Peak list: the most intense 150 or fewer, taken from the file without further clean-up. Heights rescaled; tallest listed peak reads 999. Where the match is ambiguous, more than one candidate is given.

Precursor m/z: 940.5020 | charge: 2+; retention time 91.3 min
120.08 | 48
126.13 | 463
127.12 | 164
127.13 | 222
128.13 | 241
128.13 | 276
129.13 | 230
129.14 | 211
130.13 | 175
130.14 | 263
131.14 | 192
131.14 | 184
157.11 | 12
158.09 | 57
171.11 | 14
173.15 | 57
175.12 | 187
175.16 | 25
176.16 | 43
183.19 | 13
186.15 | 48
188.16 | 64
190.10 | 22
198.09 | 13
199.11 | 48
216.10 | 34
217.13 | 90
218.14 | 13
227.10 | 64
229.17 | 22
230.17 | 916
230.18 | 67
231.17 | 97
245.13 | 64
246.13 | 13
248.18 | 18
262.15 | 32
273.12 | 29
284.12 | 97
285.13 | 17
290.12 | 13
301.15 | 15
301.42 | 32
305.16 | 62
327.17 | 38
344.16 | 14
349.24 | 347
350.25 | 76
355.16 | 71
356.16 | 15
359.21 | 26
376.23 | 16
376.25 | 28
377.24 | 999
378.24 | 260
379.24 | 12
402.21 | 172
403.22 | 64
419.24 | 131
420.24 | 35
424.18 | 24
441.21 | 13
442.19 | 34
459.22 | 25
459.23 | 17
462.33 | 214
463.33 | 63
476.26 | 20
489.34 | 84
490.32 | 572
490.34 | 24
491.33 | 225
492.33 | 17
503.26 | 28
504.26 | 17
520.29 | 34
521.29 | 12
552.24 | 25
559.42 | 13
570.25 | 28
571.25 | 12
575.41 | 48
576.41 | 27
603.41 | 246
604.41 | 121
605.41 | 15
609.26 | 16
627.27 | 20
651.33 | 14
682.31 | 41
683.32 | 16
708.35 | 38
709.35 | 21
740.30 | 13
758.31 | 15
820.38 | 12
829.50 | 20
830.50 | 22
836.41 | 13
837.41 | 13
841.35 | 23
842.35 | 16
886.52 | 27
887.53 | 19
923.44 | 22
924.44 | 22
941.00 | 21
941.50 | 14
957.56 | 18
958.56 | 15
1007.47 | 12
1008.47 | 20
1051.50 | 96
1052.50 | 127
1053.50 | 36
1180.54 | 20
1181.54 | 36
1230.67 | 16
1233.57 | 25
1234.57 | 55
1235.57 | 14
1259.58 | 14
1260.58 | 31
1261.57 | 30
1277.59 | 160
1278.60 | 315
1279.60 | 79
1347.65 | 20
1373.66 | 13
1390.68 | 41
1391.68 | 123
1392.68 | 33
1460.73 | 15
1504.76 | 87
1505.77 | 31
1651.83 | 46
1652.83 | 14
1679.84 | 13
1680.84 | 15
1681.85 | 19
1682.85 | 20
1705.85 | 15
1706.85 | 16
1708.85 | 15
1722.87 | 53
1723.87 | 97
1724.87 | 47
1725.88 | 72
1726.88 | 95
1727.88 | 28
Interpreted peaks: 120.08 [immonium F]; 126.13 [reporter]; 127.12 [reporter]; 127.13 [reporter]; 128.13 [reporter]; 128.13 [reporter]; 129.13 [reporter]; 129.14 [reporter]; 130.13 [reporter]; 130.14 [reporter]; 131.14 [reporter]; 131.14 [reporter]; 157.11 [y(1)-18]; 158.09 [y(1)-17]; 171.11 [int TP-28]; 175.12 [y(1)]; 198.09 [int SQ-18]; 199.11 [int TP]; 216.10 [int SQ]; 217.13 [int PF-28]; 218.14 [int PF-28 isotope]; 227.10 [int PE]; 230.17 [intact tag]; 231.17 [intact tag isotope]; 245.13 [int PF]; 246.13 [int PF isotope]; 273.12 [int SQG]; 284.12 [int PEG]; 285.13 [int PEG isotope]; 290.12 [int GMT]; 305.16 [y(2)-17]; 344.16 [int GASQ]; 349.24 [a(1)]; 350.25 [a(1) isotope]; 355.16 [int PEGA]; 356.16 [int PEGA isotope]; 377.24 [b(1)]; 378.24 [b(1) isotope]; 379.24 [b(1) 2nd isotope]; 402.21 [y(3)-17]; 403.22 [y(3)-17 isotope]; 419.24 [y(3)]; 420.24 [y(3) isotope]; 442.19 [int PEGAS]; 462.33 [a(2)]; 463.33 [a(2) isotope]; 490.32 [b(2)]; 491.33 [b(2) isotope]; 492.33 [b(2) 2nd isotope]; 503.26 [y(4)-17]; 504.26 [y(4)-17 isotope]; 520.29 [y(4)]; 521.29 [y(4) isotope]; 570.25 [int PEGASQ]; 571.25 [int PEGASQ isotope]; 575.41 [a(3)]; 576.41 [a(3) isotope]; 603.41 [b(3)]; 604.41 [b(3) isotope]; 605.41 [b(3) 2nd isotope]; 651.33 [y(5)]; 708.35 [y(6)]; 709.35 [y(6) isotope]; 829.50 [b(5)]; 836.41 [y(7)]; 837.41 [y(7) isotope]; 886.52 [b(6)]; 887.53 [b(6) isotope]; 923.44 [y(8)]; 924.44 [y(8) isotope]; 957.56 [b(7)]; 958.56 [b(7) isotope]; 1051.50 [y(10)]; 1180.54 [y(11)]; 1259.58 [y(12)-18]; 1277.59 [y(12)]; 1390.68 [y(13)]
ID: (tmt)-FILPEGASQGMTPFR [99%]
Modifications: a TMT 6/10/11-plex tag on the N-terminus; Formula: C83[13C]4H135N20[15N]O23S; Monoisotopic mass: 1878.9865 Da; Precursor mass error: +1.6 ppm; Share of listed intensity explained: 77%; Cleavages seen: 13 of 14; Precursor neutral mass: 1878.989 Da; Order not shown by the fragments: P13-F14

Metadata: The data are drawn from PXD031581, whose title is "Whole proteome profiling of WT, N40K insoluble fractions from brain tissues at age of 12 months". In terms of species, the sample is from Mus musculus. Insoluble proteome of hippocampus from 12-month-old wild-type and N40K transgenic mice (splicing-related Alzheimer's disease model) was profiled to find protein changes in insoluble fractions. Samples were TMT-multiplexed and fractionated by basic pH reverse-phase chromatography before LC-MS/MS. Conditions of this sample: run type: fraction series; material: hippocampus; time: 12 months of age; extract: RIPA-insoluble fraction (8 M urea, 2% SDS); tmt mix: wild type and N40K transgenic; fraction: 28. Protease used: trypsin. Spectra were recorded on Q Exactive HF using HCD fragmentation.